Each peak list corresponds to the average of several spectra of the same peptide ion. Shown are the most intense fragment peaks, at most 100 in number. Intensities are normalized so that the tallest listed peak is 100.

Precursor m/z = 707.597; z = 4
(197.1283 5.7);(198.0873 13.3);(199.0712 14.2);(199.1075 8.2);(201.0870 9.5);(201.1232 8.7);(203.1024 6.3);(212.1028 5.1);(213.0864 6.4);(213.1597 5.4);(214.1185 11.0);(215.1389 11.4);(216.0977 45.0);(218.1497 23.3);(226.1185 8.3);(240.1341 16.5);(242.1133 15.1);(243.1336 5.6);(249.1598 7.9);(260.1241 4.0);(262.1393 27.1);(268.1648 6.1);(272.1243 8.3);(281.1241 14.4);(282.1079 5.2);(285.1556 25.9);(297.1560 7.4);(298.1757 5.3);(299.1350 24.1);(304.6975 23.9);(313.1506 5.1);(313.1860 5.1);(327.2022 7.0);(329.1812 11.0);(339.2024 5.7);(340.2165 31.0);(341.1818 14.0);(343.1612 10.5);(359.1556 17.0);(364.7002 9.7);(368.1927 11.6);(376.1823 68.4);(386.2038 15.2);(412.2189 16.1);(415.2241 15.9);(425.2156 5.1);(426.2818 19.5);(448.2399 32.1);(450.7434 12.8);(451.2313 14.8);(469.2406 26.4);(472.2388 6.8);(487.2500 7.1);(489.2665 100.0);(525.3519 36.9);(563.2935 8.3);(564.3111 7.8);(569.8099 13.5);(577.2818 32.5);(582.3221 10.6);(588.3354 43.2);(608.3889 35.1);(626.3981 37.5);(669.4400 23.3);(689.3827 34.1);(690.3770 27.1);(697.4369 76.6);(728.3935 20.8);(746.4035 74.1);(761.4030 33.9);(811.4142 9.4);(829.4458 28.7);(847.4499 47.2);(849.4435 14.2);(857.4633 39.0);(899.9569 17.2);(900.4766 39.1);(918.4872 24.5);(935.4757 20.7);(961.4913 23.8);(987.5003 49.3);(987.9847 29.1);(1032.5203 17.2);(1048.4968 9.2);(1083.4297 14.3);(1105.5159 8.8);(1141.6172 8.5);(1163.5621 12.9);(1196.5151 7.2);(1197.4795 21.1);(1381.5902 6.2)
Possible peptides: {"AVNTTLNGGEQWMHEGAIATGTVINDK": "fairly high, 90%"}
PTMs: none
Chemical formula: C120H191N35O42S
Calculated monoisotopic mass: 2826.3607 Da
Explained intensity: 49%
Source protein: Antigen 43 (flu, P39180)
Protein positions: 146-172
Stretches of unproven order: A1-N3, L6-I18, D26-K27
Peak identities:
y2 +DK	262.1393
y3 +N	376.1823
y4 +I	489.2665
y5 +V	588.3354
y6 +T	689.3827
y7 +G	746.4035
y8 +T	847.4499
y9 +A	918.4872
b3 +AVN	285.1556
b4 +T	386.2038
b5 +T	487.2500
y3-NH3	359.1556
y4-NH3	472.2388
y7-H2O	728.3935
y7-H2O^2	364.7002
y8-H2O	829.4458
y8-H2O^2	415.2241
y9-H2O	900.4766
y9-H2O^2	450.7434
y9-NH3^2	451.2313
y12-H2O	1141.6172
y20-H2O^2	1048.4968
y21-H2O^2	1105.5159
b4-H2O	368.1927
b5-H2O	469.2406
b6-H2O	582.3221
int. TL-H2O	197.1283
int. NT-H2O	198.0873
int. TV	201.1232
int. TT	203.1024
int. VI	213.1597
int. VN	214.1185
int. TL	215.1389
int. NT	216.0977
int. TGT-H2O	242.1133
int. TGT	260.1241
int. GAIA	313.1860
int. VIN	327.2022
int. TLN	329.1812
int. IND	343.1612
y6+i	690.3770

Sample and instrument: The analysed material came from Escherichia coli. Frag. method: HCD.